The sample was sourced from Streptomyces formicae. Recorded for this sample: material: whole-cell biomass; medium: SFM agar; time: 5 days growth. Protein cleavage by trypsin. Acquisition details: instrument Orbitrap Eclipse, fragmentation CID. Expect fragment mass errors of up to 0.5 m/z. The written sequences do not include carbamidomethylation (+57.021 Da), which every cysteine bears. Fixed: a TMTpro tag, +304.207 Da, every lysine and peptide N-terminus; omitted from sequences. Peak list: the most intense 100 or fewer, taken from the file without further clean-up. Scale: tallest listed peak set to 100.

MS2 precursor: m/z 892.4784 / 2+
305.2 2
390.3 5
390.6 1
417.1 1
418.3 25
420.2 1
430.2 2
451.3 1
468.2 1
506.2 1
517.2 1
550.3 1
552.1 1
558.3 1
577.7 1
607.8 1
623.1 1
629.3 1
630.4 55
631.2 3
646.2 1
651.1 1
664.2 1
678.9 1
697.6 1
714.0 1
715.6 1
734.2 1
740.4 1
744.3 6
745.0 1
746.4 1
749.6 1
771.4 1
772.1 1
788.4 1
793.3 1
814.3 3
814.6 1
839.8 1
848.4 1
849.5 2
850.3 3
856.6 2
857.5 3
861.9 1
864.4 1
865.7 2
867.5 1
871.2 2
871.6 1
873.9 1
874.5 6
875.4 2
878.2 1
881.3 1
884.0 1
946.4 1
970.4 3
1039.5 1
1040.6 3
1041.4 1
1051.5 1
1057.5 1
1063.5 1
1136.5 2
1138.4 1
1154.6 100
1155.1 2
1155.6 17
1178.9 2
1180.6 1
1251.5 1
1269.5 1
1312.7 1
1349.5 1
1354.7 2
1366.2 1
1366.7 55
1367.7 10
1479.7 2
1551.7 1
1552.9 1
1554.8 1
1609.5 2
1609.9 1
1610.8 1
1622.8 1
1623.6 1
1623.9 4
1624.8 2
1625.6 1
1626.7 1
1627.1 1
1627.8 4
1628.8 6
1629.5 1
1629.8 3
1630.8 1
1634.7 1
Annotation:
- 744.3: y_7
- 970.4: y_9
- 1154.6: y_11
- 1366.7: y_13
- 418.3: b_1
- 630.4: b_3
- 814.3: b_5
- 1040.6: b_7
- 1354.7: b_10
- 390.3: a_1
- 1367.7: y_13 isotope
Assignment: LPDPSPEGQEALAR [near certain, 99%]
PTMs: only the fixed ones
Chemical formula: C71[13C]7H127N19[15N]2O26
Theoretical neutral mass: 1782.9437 Da
Precursor error: -0.8 ppm
Share of listed intensity explained: 66%
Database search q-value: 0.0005
Organism: Streptomyces formicae
Measured neutral mass: 1782.942 Da